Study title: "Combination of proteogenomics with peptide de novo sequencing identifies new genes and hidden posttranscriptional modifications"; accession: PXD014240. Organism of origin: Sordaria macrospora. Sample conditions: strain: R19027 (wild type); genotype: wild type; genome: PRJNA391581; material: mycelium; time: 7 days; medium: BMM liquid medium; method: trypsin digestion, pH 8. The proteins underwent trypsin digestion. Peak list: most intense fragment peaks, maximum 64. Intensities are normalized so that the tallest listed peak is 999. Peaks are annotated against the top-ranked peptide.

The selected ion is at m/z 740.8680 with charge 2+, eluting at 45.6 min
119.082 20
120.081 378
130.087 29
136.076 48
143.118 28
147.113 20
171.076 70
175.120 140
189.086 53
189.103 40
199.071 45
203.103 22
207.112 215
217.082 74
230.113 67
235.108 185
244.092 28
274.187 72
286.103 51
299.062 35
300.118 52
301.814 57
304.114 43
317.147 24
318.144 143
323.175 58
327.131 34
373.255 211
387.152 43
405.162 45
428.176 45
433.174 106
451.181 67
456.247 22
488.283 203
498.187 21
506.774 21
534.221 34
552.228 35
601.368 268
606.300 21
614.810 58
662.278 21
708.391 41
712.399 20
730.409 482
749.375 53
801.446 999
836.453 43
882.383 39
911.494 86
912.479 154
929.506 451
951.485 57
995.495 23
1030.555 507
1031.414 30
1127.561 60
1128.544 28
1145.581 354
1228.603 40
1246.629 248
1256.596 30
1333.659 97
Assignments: y7+ = 801.446; y9+ = 1030.555; y6+ = 730.409; y8+ = 929.506; F immonium = 120.081; y10+ = 1145.581; y5+ = 601.368; y11+ = 1246.629; a2+ = 207.112; y3+ = 373.255; y4+ = 488.283; b2+ = 235.108; y8-NH3+ = 912.479; b3-H2O+ = 318.144; y1+ = 175.120; b4-H2O+ = 433.174; y12+ = 1333.659; y8-H2O+ = 911.494; internal TD = 217.082; y2+ = 274.187; internal ST-H2O = 171.076; b4+ = 451.181; internal TQ = 230.113; y10-H2O+ = 1127.561; y11-H2O++ = 614.810; internal ST = 189.086; internal STD-H2O = 286.103; internal TD-H2O = 199.071; internal STDT = 405.162; internal STD = 304.114; b5+ = 552.228; b5-H2O+ = 534.221; y10-NH3+ = 1128.544; y8-H2O++ = 456.247; b6-H2O+ = 662.278; y9-H2O++ = 506.774; y6-H2O+ = 712.399
Suggested sequence: FSTDTQAEIDVVR
Match probability: 0.99
Monoisotopic mass: 1479.7205 Da
Mass error: +0.6 ppm
Source protein: C-1-tetrahydrofolate synthase, cytoplasmic (SMACR_06300, A0A8S9A023)
Position in protein: 971-983
Organism: Sordaria macrospora
Residues whose order the peaks leave open: none